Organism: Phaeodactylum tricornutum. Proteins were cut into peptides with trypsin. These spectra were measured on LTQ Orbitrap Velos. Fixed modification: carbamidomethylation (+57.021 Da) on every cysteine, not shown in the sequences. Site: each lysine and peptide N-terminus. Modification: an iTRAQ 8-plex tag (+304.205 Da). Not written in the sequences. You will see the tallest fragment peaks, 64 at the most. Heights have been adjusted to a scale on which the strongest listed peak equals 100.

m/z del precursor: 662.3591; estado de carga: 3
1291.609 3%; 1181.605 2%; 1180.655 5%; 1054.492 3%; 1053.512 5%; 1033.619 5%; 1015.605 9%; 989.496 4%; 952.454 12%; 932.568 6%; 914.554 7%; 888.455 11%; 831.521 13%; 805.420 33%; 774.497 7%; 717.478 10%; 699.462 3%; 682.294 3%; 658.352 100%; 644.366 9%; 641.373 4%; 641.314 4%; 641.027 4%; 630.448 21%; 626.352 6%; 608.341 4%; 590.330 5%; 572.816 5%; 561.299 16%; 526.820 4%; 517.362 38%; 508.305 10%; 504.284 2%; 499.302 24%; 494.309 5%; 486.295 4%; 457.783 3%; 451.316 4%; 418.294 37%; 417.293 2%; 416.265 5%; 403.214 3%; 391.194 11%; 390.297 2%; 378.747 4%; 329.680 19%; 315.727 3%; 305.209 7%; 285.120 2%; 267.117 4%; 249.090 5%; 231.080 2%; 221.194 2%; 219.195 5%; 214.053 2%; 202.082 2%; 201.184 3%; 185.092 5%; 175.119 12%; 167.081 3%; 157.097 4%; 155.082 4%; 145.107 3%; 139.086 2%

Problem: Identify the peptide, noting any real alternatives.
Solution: IVLSGGTTM[Oxidation]FPGISER
Probability correct: 99%

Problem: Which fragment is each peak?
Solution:
| m/z | ion |
|---|---|
| 175.12 | y1 |
| 391.19 | y3 |
| 561.30 | y5 |
| 658.35 | y6 |
| 329.68 | y6++ |
| 805.42 | y7 |
| 403.21 | y7++ |
| 952.45 | y8 |
| 1053.51 | y9 |
| 418.29 | b1 |
| 517.36 | b2 |
| 630.45 | b3 |
| 717.48 | b4 |
| 774.50 | b5 |
| 831.52 | b6 |
| 932.57 | b7 |
| 1033.62 | b8 |
| 1180.66 | b9 |
| 888.46 | y8-CH4SO |
| 914.55 | b7-H2O |
| 1015.61 | b8-H2O |
| 390.30 | a1 |
| 641.03 | precursor-CH4SO+++ |
| 155.08 | int PG |
| 202.08 | int SGG |
| 231.08 | int TM[Oxidation]-H2O |
| 249.09 | int TM[Oxidation] |

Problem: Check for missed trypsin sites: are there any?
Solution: Missed sites: 0.

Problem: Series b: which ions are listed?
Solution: b1, b2, b3, b4, b5, b6, b7, b8 and b9.

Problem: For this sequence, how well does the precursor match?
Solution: A theoretical m/z of 662.3608 puts the error at -2.6 ppm.